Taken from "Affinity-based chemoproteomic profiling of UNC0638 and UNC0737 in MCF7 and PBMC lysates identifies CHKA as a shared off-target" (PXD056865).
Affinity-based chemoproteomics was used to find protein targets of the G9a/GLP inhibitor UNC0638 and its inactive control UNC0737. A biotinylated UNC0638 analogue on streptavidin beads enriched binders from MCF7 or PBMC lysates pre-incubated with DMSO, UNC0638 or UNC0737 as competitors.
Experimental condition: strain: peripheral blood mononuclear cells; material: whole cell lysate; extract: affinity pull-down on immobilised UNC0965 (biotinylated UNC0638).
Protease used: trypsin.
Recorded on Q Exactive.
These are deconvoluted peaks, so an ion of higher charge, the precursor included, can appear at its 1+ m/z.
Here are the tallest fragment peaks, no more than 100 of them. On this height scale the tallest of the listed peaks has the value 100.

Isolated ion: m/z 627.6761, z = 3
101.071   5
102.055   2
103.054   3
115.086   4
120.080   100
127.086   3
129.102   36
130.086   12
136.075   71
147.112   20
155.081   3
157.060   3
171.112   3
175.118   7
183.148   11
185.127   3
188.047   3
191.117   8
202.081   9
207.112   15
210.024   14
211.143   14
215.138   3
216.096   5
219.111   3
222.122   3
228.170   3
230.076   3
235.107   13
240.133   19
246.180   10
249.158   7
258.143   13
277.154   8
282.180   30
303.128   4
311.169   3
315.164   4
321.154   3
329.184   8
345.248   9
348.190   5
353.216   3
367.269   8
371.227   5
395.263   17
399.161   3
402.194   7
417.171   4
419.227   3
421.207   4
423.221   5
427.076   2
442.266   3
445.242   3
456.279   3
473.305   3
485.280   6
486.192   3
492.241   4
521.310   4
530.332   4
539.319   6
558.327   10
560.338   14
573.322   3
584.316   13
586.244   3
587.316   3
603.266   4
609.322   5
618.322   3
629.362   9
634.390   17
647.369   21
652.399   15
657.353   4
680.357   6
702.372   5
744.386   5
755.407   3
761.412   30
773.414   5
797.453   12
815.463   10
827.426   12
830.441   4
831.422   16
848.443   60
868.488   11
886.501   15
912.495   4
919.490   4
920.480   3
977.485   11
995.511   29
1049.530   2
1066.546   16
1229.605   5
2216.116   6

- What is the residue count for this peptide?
  It contains 17 residues.

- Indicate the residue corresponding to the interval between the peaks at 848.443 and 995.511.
  Peak-to-peak difference 147.068; matches phenylalanine (F), residue mass 147.068.

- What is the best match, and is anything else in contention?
  EKPLALYAFSNSSQVVK
Reliability: 95%
Could also be: EKLPALYAFSNSSQVVK, 5%

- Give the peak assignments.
  y1 (147.11), y2 (246.18), y3 (345.25), y4 (473.31), y5 (560.34), y6 (647.37), y7 (761.41), y8 (848.44), y9 (995.51), y10 (1066.55), y11 (1229.61), b2 (258.14), b5 (539.32), b6 (652.40), b7 (815.46), b8 (886.50), y1-H2O (129.10), y1-NH3 (130.09), y2-H2O (228.17), y4-NH3 (456.28), y6-H2O (629.36), y7-NH3 (744.39), y8-H2O (830.44), y8-NH3 (831.42), y10-NH3 (1049.53), b2-H2O (240.13), b5-H2O (521.31), b6-H2O (634.39), b7-H2O (797.45), b8-H2O (868.49), a1 (102.06), internal PL-CO (183.15), internal LA (185.13), internal AF-CO (191.12), internal SN (202.08), internal YA-CO (207.11), internal PL (211.14), internal SQ (216.10), internal AF (219.11), internal YA (235.11), internal LY-CO (249.16), internal LY (277.15), internal PLA (282.18), internal SSQ (303.13), internal SQV (315.16), internal ALY (348.19), internal PLAL (395.26), internal SSQV (402.19), internal NSSQ (417.17), internal ALYA (419.23), internal PLALY (558.33), imm(Q) (101.07), imm(F) (120.08), imm(Y) (136.08)

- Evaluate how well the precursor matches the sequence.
  The calculated m/z equals 627.6754; accordingly, the error equals +1.1 ppm.